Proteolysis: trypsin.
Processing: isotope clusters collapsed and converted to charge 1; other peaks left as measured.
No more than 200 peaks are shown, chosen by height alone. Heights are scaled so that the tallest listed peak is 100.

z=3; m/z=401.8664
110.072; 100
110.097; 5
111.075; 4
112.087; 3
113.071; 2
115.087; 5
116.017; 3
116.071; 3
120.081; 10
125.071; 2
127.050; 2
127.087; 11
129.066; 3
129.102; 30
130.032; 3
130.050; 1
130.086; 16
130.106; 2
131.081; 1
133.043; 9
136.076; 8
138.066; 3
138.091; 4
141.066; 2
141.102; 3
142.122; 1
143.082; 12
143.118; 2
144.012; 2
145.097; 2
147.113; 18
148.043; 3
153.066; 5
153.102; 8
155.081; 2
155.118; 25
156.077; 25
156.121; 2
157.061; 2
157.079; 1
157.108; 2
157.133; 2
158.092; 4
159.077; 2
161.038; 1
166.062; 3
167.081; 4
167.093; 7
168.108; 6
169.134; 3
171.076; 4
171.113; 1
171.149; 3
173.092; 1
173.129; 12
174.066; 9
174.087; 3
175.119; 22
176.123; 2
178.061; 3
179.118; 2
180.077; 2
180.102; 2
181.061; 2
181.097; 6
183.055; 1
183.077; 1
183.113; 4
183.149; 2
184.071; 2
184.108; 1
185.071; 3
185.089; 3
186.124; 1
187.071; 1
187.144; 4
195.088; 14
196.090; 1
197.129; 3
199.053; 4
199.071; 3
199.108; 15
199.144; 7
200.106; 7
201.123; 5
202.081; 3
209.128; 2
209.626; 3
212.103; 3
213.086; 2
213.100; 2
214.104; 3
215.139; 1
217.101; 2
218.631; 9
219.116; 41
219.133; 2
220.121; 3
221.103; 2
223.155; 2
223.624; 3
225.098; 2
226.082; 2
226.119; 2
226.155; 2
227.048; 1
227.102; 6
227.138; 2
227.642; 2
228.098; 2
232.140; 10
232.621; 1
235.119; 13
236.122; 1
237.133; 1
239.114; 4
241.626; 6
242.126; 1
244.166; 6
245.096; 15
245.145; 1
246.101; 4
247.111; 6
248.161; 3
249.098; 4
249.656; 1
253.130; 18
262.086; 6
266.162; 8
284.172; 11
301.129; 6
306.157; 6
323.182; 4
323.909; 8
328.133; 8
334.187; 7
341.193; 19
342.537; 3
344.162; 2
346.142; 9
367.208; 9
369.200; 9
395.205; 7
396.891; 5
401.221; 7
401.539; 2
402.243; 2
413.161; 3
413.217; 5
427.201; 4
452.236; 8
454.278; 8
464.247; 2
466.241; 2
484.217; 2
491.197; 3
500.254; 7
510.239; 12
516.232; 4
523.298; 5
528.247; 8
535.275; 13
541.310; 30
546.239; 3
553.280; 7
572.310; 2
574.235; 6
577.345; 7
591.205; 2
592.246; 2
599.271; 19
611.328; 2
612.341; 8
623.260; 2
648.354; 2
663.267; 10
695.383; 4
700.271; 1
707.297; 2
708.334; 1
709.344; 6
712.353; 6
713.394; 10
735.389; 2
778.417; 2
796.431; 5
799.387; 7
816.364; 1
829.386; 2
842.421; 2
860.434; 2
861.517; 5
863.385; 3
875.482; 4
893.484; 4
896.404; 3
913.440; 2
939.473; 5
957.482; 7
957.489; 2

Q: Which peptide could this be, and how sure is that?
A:
#1 M[Oxidation]VPM[Oxidation]TASLGHK (99%)

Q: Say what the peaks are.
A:
  110.072 imm H
  111.075 imm H M+1
  129.102 y1-H2O
  130.086 y1-NH3
  147.113 y1
  183.113 b2-CH4SO
  219.116 a2
  220.121 a2 M+1
  247.111 b2
  266.162 y2-H2O
  284.172 y2
  323.182 y3-H2O
  328.133 internal PM[Oxidation]T-H2O
  341.193 y3
  344.162 b3
  346.142 internal PM[Oxidation]T
  395.205 internal SLGH
  427.201 b4-CH4SO
  454.278 y4
  491.197 b4
  523.298 y5-H2O
  528.247 b5-CH4SO
  541.310 y5
  574.235 b5-H2O
  592.246 b5
  612.341 y6
  695.383 y7-H2O
  713.394 y7
  796.431 y8-CH4SO
  842.421 y8-H2O
  860.434 y8
  893.484 y9-CH4SO
  939.473 y9-H2O
  957.482 y9

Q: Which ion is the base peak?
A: m/z 110.072 = imm H; the immonium ion of histidine.

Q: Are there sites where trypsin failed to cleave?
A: No.

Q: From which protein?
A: Aldo-keto reductase family 1 member B1-like isoform X1 (LOC118278850, A0A9R0DHP9, Spodoptera frugiperda), residues 336 to 346.